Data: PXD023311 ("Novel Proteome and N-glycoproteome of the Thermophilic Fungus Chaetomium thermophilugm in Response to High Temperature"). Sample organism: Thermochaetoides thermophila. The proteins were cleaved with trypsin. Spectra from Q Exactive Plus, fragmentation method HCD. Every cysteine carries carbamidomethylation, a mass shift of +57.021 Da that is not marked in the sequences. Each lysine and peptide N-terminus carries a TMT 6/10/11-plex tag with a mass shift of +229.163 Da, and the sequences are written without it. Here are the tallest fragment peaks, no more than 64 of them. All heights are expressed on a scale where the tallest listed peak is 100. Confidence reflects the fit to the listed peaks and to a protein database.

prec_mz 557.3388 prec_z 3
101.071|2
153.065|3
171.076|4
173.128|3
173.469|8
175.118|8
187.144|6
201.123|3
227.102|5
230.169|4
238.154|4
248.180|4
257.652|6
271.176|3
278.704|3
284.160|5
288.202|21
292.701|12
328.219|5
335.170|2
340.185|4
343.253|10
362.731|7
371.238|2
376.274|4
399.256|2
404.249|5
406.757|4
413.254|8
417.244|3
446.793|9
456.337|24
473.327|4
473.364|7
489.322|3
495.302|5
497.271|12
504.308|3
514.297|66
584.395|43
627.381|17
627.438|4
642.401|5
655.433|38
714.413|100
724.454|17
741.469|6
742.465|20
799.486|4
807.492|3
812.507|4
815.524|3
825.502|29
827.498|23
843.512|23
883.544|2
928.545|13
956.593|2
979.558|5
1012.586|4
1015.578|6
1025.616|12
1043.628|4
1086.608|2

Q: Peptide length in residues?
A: Residue count: 13.

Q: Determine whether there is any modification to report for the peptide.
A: The answer is no.

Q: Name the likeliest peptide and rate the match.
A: LLQASTISLPELR
Confidence: secure
Lower-ranked matches: none found

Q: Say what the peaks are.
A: 101.071: imm. Q, 173.128: IS-CO internal, 175.118: y(1), 201.123: IS internal, 227.102: PE internal, 230.169: whole tag, 257.652: y(4)++, 271.176: y(2)-NH3, 288.202: y(2), 340.185: LPE internal, 343.253: b(1), 417.244: y(3), 456.337: b(2), 497.271: y(4)-NH3, 514.297: y(4), 584.395: b(3), 627.381: y(5), 627.438: a(4), 655.433: b(4), 714.413: y(6), 724.454: b(5)-H2O, 742.465: b(5), 825.502: b(6)-H2O, 827.498: y(7), 843.512: b(6), 928.545: y(8), 956.593: b(7), 1015.578: y(9), 1025.616: b(8)-H2O, 1043.628: b(8), 1086.608: y(10)

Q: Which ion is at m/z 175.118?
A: That's y(1) at m/z 175.118, in other words the last residue (R), charge 1+.

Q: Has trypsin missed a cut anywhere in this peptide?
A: The peptide contains none.

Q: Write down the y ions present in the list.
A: y1, y2, y3, y4, y5, y6, y7, y8, y9 and y10.

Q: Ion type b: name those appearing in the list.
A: b1, b2, b3, b4, b5, b6, b7 and b8.